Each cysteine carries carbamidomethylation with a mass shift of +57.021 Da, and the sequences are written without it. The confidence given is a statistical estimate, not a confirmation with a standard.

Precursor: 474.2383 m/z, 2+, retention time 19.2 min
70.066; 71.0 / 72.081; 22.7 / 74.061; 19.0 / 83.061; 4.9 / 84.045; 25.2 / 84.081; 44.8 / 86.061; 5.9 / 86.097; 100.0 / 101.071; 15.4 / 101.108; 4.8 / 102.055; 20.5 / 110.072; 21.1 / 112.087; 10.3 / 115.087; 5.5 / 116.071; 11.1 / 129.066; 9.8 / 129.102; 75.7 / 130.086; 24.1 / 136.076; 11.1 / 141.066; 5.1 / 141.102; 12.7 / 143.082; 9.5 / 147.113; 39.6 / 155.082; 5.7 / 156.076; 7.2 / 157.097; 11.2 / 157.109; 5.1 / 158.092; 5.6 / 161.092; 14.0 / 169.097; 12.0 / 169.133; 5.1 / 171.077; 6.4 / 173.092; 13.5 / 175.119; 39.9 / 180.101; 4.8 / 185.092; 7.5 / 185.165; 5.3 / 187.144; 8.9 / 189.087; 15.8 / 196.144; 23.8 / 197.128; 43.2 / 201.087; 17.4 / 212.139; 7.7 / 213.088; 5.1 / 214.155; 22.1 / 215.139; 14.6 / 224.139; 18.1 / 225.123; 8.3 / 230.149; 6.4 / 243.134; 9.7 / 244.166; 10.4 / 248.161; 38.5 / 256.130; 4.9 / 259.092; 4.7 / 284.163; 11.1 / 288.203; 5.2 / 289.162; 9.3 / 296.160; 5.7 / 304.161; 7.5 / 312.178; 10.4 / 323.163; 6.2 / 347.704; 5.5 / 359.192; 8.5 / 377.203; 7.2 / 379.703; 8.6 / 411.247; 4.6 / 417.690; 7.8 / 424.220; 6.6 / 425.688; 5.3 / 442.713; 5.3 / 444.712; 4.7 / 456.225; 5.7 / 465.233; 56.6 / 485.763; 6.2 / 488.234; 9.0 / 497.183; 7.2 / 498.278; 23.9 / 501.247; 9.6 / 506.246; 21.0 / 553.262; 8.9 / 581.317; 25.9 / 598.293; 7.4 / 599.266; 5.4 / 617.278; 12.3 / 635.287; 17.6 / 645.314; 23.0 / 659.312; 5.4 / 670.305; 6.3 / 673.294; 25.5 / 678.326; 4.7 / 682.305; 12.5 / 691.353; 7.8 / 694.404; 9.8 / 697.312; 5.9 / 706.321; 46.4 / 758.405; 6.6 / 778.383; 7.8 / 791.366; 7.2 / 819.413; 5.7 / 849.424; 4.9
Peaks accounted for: 147.113 -> y1 +K, 248.161 -> y2 +T, 377.203 -> y3 +E, 506.246 -> y4 +E, 635.287 -> y5 +E, 706.321 -> y6 +A, 819.413 -> y7 +L, 129.102 -> y1-H2O, 130.086 -> y1-NH3, 230.149 -> y2-H2O, 359.192 -> y3-H2O, 488.234 -> y4-H2O, 617.278 -> y5-H2O, 224.139 -> b2-H2O, 225.123 -> b2-NH3, 296.160 -> b3-NH3, 424.220 -> b4-H2O, 553.262 -> b5-H2O, 682.305 -> b6-H2O, 101.071 -> a1, 214.155 -> a2, 465.233 -> parent-H2O^2, 74.061 -> immonium T, 84.045 -> immonium E-H2O, 84.081 -> immonium K-NH3, 86.097 -> immonium L/I, 101.108 -> immonium K, 102.055 -> immonium E
Interpretation: QLAEEETK - firm, 99%
Modified residues: none
Calculated mass: 946.4607 Da
Precursor error: +1.4 ppm
Intensity explained: 46%
Cleavages seen: 7 of 7
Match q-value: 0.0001
Protein: E3 ubiquitin-protein ligase HUWE1 (Huwe1, Q7TMY8)
Organism: Mus musculus
Order not shown by the fragments: none

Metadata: Material from Mus musculus was analysed. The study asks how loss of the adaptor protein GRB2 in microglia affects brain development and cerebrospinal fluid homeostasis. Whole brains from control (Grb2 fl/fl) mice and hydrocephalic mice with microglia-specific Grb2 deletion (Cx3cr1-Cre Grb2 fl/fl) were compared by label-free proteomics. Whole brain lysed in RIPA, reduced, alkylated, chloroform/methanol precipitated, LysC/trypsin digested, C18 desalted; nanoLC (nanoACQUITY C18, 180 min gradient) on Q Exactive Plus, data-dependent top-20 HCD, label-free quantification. Digestion of the proteins employed trypsin. Instrument used: Q Exactive Plus. Fragmentation used: HCD.